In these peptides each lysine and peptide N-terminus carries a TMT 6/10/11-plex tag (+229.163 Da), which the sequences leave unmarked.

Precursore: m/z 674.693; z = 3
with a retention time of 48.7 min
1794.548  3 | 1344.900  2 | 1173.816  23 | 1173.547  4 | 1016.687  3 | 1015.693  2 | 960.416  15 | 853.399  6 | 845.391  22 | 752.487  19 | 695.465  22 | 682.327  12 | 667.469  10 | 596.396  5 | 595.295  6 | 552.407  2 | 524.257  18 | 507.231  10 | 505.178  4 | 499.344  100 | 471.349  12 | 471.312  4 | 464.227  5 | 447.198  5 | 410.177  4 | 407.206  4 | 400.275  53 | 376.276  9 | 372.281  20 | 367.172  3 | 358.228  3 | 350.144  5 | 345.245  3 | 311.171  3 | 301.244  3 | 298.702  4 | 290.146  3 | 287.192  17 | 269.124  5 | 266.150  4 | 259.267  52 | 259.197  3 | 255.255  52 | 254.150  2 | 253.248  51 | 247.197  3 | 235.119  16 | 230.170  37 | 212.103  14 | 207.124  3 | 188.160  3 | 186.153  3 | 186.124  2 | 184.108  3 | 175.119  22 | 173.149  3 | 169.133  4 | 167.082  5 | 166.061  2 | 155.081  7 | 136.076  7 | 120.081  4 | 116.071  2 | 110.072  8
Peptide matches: {"GIVPVGPNVDYSAPHDR": "confident, 99%"}
PTMs: only the fixed ones; Molecular formula: C87[13C]4H141N24[15N]O27; Calculated monoisotopic mass: 2021.0533 Da; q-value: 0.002; Protein: GST C-terminal domain-containing protein (KIW84_073358, A0A9D4ZX85); Protein's organism: Pisum sativum; Neutral mass: 2021.057 Da; Cleavage: one end was not made by the enzyme
Fragment annotation: 175.119 = y1, 290.146 = y2, 524.257 = y4, 595.295 = y5, 682.327 = y6, 845.391 = y7, 960.416 = y8, 287.192 = b1, 400.275 = b2, 499.344 = b3, 596.396 = b4, 695.465 = b5, 752.487 = b6, 410.177 = y3-NH3, 507.231 = y4-NH3, 259.197 = a1, 372.281 = a2, 471.349 = a3, 667.469 = a5, 155.081 = internal-GP, 184.108 = internal-PN-CO, 207.124 = internal-PH-CO, 212.103 = internal-PN, 235.119 = internal-PH, 254.150 = internal-PVG, 269.124 = internal-GPN, 311.171 = internal-PNV, 350.144 = internal-PHD, 110.072 = Imm-H, 136.076 = Imm-Y, 230.170 = cleaved tag

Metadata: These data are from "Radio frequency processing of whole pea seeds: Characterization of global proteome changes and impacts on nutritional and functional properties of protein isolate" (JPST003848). The sample is from Lathyrus oleraceus subsp. oleraceus. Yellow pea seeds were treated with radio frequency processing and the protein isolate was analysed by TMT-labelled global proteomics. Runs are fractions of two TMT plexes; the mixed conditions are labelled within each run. Recorded for this sample: material: seed protein isolate. Proteolysis: trypsin. Analysis was carried out on Q Exactive.